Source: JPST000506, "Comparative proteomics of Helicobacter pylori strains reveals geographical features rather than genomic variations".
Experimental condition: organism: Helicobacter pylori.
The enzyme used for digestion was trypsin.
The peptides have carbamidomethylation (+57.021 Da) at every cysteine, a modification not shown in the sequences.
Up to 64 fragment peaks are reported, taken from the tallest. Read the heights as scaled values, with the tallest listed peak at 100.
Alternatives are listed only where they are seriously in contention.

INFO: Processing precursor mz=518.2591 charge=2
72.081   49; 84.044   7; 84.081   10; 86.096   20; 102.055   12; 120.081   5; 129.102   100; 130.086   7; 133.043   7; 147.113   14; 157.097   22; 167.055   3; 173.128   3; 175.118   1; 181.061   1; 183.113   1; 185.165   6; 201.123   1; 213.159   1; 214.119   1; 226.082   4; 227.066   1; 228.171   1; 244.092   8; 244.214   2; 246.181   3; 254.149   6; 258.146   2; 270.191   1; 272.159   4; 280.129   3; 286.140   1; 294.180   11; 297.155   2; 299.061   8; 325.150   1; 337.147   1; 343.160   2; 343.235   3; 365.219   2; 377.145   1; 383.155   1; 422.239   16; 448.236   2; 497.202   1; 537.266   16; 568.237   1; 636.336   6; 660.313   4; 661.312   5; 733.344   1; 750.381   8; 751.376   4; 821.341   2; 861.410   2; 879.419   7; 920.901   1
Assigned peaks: 72.08 is immonium V, 84.04 is immonium E-H2O, 84.08 is immonium K-NH3, 102.06 is immonium E, 120.08 is immonium F, 129.10 is a2, 130.09 is y1-NH3, 147.11 is y1, 157.10 is b2, 214.12 is int(NV), 226.08 is int(EN-H2O), 244.09 is int(EN), 258.15 is a3, 286.14 is b3, 294.18 is y2, 325.15 is int(VEN-H2O), 343.16 is int(VEN), 365.22 is y3, 383.16 is b4-NH3, 422.24 is y4, 537.27 is y5, 636.34 is y6, 733.34 is y7-NH3, 750.38 is y7, 861.41 is y8-H2O, 879.42 is y8
Best match: GVENVN(+0.98)GAFK
Confidence: almost certain, 99%
Molecular formula: C45H70N12O16 | Monoisotopic mass: 1034.5033 Da | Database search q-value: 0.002 | From protein: Large ribosomal subunit protein bL25 (rplY, A0A086RRN4) | Protein's organism: Helicobacter pylori | Observed mass: 1034.504 Da